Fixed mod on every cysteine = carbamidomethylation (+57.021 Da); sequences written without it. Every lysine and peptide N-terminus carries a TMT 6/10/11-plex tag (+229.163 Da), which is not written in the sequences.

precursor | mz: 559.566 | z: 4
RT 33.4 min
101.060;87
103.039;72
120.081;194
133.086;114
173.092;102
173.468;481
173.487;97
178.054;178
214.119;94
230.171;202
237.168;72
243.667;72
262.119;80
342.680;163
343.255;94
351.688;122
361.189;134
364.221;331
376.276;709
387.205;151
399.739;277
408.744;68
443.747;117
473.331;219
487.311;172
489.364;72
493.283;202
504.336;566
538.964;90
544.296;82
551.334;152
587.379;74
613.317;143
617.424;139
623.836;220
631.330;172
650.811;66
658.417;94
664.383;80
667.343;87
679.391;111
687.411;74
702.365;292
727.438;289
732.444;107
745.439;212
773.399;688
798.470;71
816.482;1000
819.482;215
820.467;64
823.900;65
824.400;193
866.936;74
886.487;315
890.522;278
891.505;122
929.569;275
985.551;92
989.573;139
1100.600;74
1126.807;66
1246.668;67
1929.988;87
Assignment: ADQSAAIVNFVASDIQK
Confidence: 99%
Modified residues: only the fixed ones; Chemical formula: C93[13C]8H165N23[15N]2O31; Explained intensity: 41%; Bond coverage: 13 of 16; Taxon: Chlamydomonas reinhardtii; Precursor neutral mass: 2234.235 Da; Residues the ladder does not order: A1-Q3, N9-F10
Peak identities: imm. F (120.081); tag ion (230.171); internal-VNF (361.189); y1 (376.276); y2-17 (487.311); y2 (504.336); b3 (544.296); b4-18 (613.317); y3 (617.424); b4 (631.330); b5 (702.365); y4 (732.444); b6 (773.399); y5 (819.482); b7 (886.487); y6 (890.522); b8 (985.551); y7 (989.573); b10 (1246.668)

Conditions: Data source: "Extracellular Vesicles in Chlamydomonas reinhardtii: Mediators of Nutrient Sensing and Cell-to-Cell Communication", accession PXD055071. Derived from Chlamydomonas reinhardtii. Sample conditions: material: extracellular vesicles from culture medium. Protease used: trypsin. Fragmentation was carried out by HCD, with Orbitrap Fusion as the instrument.